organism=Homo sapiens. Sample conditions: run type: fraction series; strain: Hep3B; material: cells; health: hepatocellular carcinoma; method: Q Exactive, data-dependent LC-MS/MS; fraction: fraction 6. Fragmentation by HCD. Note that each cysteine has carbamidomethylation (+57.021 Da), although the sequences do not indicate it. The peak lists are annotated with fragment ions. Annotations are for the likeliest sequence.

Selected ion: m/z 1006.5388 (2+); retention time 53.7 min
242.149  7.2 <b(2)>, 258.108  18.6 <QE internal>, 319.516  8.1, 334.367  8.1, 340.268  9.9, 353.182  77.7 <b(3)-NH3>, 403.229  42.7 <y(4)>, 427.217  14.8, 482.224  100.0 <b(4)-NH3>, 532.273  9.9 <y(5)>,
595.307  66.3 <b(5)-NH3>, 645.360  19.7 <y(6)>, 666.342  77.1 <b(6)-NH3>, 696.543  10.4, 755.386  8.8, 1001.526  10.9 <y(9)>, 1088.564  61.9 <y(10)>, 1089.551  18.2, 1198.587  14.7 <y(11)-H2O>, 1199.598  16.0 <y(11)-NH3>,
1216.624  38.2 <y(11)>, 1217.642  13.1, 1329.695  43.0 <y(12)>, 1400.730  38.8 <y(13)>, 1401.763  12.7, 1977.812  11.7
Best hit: QLQELALQSEQVLEGAQK
Reliability: very high, 99%
PTMs: none
Monoisotopic mass: 2011.0586 Da
Mass error: +2.2 ppm
Source protein: Centlein (CNTLN, Q9NXG0)
Location: 1251-1268
Observed mass: 2011.063 Da